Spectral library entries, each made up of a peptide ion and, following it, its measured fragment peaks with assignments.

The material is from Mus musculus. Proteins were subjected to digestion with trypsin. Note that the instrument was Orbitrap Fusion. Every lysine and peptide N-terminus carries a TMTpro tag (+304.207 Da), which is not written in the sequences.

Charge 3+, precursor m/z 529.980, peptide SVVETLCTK
- 111.5644	6
- 120.8873	7
- 122.8721	7
- 141.6782	7
- 163.3864	9
- 170.0377	9
- 187.1445	16
- 195.0770	12
- 213.0873	15
- 214.0278	8
- 214.1113	11
- 217.4082	7
- 224.7051	8
- 230.1707	9
- 236.4895	8
- 289.6911	8
- 292.8296	9
- 303.9134	10
- 305.2153	23 = intact tag
- 308.5807	8
- 321.0056	10
- 322.2416	19
- 339.4161	9
- 348.2212	39
- 392.2477	33 = b(1)+
- 416.5077	9
- 423.0304	8
- 434.2148	12
- 451.3217	53 = y(1)+
- 463.3204	19 = a(2)+
- 473.3058	12 = b(2)-H2O+
- 491.3163	100 = b(2)+
- 552.3694	53 = y(2)+
- 558.3938	9
- 562.3893	13 = a(3)+
- 590.3848	95 = b(3)+
- 603.3793	19
- 655.3787	73 = y(3)+
- 691.4339	10 = a(4)+
- 711.4725	12
- 719.4281	76 = b(4)+
- 723.2131	9
- 802.4640	48 = b(5)-H2O+
- 820.4771	36 = b(5)+
- 891.6245	11
- 1138.9598	11
- 1375.6069	11
Estimated confidence: 99%

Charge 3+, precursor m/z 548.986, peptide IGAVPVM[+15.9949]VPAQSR
- 110.8168	5
- 118.0021	4
- 118.8229	4
- 123.9494	4
- 144.0207	4
- 146.9799	5
- 151.3615	5
- 169.1340	34 = internal VP-CO
- 175.1193	13 = y(1)+
- 181.5440	32
- 197.1290	22 = internal VP
- 202.3494	5
- 202.7838	5
- 204.4288	5
- 213.5444	5
- 248.5823	6
- 262.6998	6
- 279.6550	7 = y(5)++
- 280.1673	6
- 297.1566	11 = internal PAQ
- 299.9288	5
- 301.8250	6
- 303.3514	5
- 305.2157	8 = intact tag
- 344.1651	29 = internal PVM[+15.9949]
- 356.2166	6
- 359.2637	7
- 390.3040	8 = a(1)+
- 410.6936	6
- 418.2997	17 = b(1)+
- 461.2499	6 = y(4)+
- 475.3218	29 = b(2)+
- 518.3651	16 = a(3)+
- 541.2753	9 = y(5)-NH3+
- 544.5845	6
- 546.3593	100 = b(3)+
- 558.3014	77 = y(5)+
- 617.4333	18 = a(4)+
- 617.5629	7
- 629.6490	6
- 645.4282	89 = b(4)+
- 657.3702	33 = y(6)+
- 659.1987	7
- 713.3815	8
- 740.4073	38 = y(7)-CH4SO+
- 772.4957	6
- 804.4047	18 = y(7)+
- 936.5282	22 = y(9)-CH4SO+
- 993.6644	7
Estimated confidence: 99%

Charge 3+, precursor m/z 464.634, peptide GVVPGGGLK
- 111.2097	1
- 112.4214	1
- 119.9751	1
- 123.9691	1
- 124.8196	1
- 138.5297	1
- 138.5551	1
- 140.3285	1
- 143.1180	5
- 144.3667	1
- 144.8412	1
- 144.9689	1
- 145.1485	1
- 155.0816	17 = internal PG
- 161.0915	3
- 167.6890	2
- 181.5442	11
- 199.3728	2
- 212.1034	18 = internal PGG
- 230.1706	8
- 232.1774	3
- 233.1803	3
- 241.1304	3
- 269.1251	19 = internal PGGG
- 305.2152	6 = intact tag
- 331.4362	2
- 354.2145	10
- 361.2337	3
- 362.2368	42 = b(1)+
- 369.9796	2
- 370.3406	2
- 388.2272	2
- 388.2894	3
- 392.0578	2
- 410.3106	2
- 416.7666	2 = y(6)++
- 433.3107	37 = a(2)+
- 450.3188	3
- 451.3214	75 = y(1)+
- 460.3024	6
- 461.3059	100 = b(2)+
- 532.3803	13 = a(3)+
- 560.3749	68 = b(3)+
- 564.4059	4 = y(2)+
- 566.0307	2
- 580.8728	2
- 621.4274	9 = y(3)+
- 678.4496	12 = y(4)+
- 714.4440	2 = b(5)+
- 735.4713	30 = y(5)+
- 771.4745	2 = b(6)+
- 793.0657	2
- 828.4916	7 = b(7)+
- 832.5251	4 = y(6)+
- 1216.1610	2
- 1395.5399	2
Estimated confidence: 99%

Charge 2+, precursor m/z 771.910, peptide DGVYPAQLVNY
- 110.8787	3
- 113.4373	4
- 115.9813	3
- 116.7382	4
- 136.0761	14 = imm Y
- 137.2717	5
- 141.1024	7 = internal PA-CO
- 141.3970	4
- 149.5990	5
- 165.0552	6
- 169.0975	14 = internal PA
- 170.9301	5
- 181.5438	52
- 186.1243	13
- 197.1289	6
- 207.4638	5
- 231.1445	5
- 231.7292	5
- 261.4141	5
- 262.0716	8
- 264.1480	5
- 279.0985	7 = y(2)-NH3+
- 297.1568	30 = internal PAQ
- 345.1544	6
- 412.1482	6
- 448.1564	6
- 477.2656	9 = b(2)+
- 524.8121	6
- 542.9405	7
- 548.3400	10 = a(3)+
- 576.3337	42 = b(3)+
- 711.4006	12 = a(4)+
- 739.3972	100 = b(4)+
- 770.0162	8
- 819.5561	6
- 867.9663	7
- 879.4890	9 = a(6)+
- 907.4875	20 = b(6)+
- 924.5129	6
- 1035.5410	12 = b(7)+
- 1347.6168	7
Estimated confidence: 99%

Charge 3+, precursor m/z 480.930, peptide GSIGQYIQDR
- 116.0708	4
- 136.0725	3
- 136.0760	51 = imm Y
- 141.0662	3
- 152.0346	2
- 158.0927	11 = y(1)-NH3+
- 169.0611	6
- 175.1193	44 = y(1)+
- 181.5359	8
- 186.0878	13 = internal GQ
- 188.3192	2
- 197.1286	2
- 224.6461	15
- 226.0828	3
- 230.1711	4
- 242.1504	5 = internal IQ
- 243.1093	2
- 244.0938	3 = internal QD
- 246.1242	3
- 247.1084	9
- 249.1605	10
- 258.6775	2
- 271.0815	2
- 272.6753	2
- 273.1198	6 = y(2)-NH3+
- 287.3174	2
- 290.1469	10 = y(2)+
- 304.1300	5
- 305.2158	5 = intact tag
- 332.1253	6
- 349.1511	3 = internal GQY
- 362.2373	20 = b(1)+
- 383.1685	8
- 384.1526	8
- 400.1939	2 = y(3)-H2O+
- 401.1794	14 = y(3)-NH3+
- 402.7042	3 = y(6)-H2O++
- 418.2058	35 = y(3)+
- 421.2744	26 = a(2)+
- 431.2588	16 = b(2)-H2O+
- 448.2657	7
- 449.2693	100 = b(2)+
- 502.5886	2
- 514.2627	4 = y(4)-NH3+
- 531.2902	42 = y(4)+
- 534.3590	16 = a(3)+
- 544.3429	3 = b(3)-H2O+
- 562.3542	21 = b(3)+
- 619.3755	24 = b(4)+
- 636.4031	7
- 679.8719	2
- 694.3541	39 = y(5)+
- 715.8596	2
- 719.4406	6 = a(5)+
- 747.4344	17 = b(5)+
- 783.4477	3
- 805.3862	7 = y(6)-NH3+
- 822.4147	3 = y(6)+
- 835.0159	2
- 844.3999	3
- 862.4075	6 = y(7)-NH3+
- 872.2531	2
- 879.4345	7 = y(7)+
- 1359.3195	2
Estimated confidence: 99%

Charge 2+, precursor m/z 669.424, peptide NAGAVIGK
- 116.0121	3
- 116.0897	3
- 118.8641	3
- 121.3440	3
- 124.8169	3
- 125.3407	3
- 140.0457	3
- 146.0533	3
- 146.7749	3
- 157.6158	3
- 162.7235	3
- 173.1502	5
- 176.1605	6
- 180.8563	4
- 181.5439	34
- 186.4071	3
- 197.8627	3
- 210.9111	4
- 211.6921	4
- 230.1708	35
- 232.1778	12
- 279.1790	4
- 291.0709	4
- 299.1716	5 = internal AGAV
- 305.2156	28 = intact tag
- 314.1473	4
- 351.2138	6
- 354.2254	6
- 372.1664	5
- 388.2886	8
- 419.2591	39 = b(1)+
- 451.3221	20 = y(1)+
- 458.1400	5
- 462.3007	14 = a(2)+
- 490.2961	31 = b(2)+
- 507.3416	5
- 508.3431	70 = y(2)+
- 547.3180	33 = b(3)+
- 590.3599	19 = a(4)+
- 601.3281	5 = b(4)-NH3+
- 618.3549	95 = b(4)+
- 621.4275	45 = y(3)+
- 679.7234	4
- 689.4288	16 = a(5)+
- 700.3969	6 = b(5)-NH3+
- 717.4238	100 = b(5)+
- 720.4966	22 = y(4)+
- 791.5347	10 = y(5)+
- 802.5111	7 = a(6)+
- 830.5085	47 = b(6)+
- 848.5547	14 = y(6)+
- 887.5293	11 = b(7)+
- 919.5942	15 = y(7)+
- 986.0345	5
- 1033.6343	12
- 1108.6838	10
- 1176.7058	12
- 1177.7074	14
- 1178.7080	26
- 1180.7158	45
- 1182.7261	20
- 1183.7255	30
- 1246.6527	5
Estimated confidence: 99%